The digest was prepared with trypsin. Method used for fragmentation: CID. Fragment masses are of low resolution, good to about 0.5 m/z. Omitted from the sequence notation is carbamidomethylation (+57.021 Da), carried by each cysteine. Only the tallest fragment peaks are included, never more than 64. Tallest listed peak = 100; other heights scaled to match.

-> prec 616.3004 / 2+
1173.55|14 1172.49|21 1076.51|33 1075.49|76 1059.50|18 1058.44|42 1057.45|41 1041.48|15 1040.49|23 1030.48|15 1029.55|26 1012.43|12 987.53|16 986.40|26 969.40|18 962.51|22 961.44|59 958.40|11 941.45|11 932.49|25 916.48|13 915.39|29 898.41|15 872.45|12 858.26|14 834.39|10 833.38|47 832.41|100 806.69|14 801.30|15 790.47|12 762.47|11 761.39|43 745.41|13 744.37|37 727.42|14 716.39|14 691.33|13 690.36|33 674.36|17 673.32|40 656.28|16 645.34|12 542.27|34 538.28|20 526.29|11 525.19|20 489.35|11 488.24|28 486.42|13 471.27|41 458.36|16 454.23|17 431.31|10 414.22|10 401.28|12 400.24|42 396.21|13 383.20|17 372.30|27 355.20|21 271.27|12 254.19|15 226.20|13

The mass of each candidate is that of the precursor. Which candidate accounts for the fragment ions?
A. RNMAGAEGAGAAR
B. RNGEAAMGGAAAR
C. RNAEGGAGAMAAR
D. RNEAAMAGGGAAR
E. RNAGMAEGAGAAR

The answer is RNEAAMAGGGAAR, option D.

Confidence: 99%
Interpreted peaks: {"254.19": "b2-NH3", "271.27": "b2", "383.20": "b3-NH3", "400.24": "b3", "401.28": "b3 13C", "414.22": "y5-NH3", "431.31": "y5", "454.23": "b4-NH3", "458.36": "b10²⁺", "471.27": "b4", "488.24": "y6", "489.35": "y6 13C", "525.19": "b5-NH3", "538.28": "y12²⁺", "542.27": "b5", "645.34": "a6", "656.28": "b6-NH3", "673.32": "b6", "674.36": "b6 13C", "690.36": "y8", "691.33": "y8 13C", "716.39": "a7", "727.42": "b7-NH3", "744.37": "b7", "745.41": "b7 13C", "761.39": "y9", "762.47": "y9 13C", "801.30": "b8", "832.41": "y10", "833.38": "y10 13C", "858.26": "b9", "898.41": "b10-NH3", "915.39": "b10", "916.48": "b10 13C", "958.40": "a11", "961.44": "y11", "962.51": "y11 13C", "969.40": "b11-NH3", "986.40": "b11", "987.53": "b11 13C", "1040.49": "b12-NH3", "1041.48": "b12-NH3 13C", "1057.45": "b12", "1058.44": "y12-NH3", "1059.50": "y12-NH3 13C", "1075.49": "y12", "1076.51": "y12 13C"}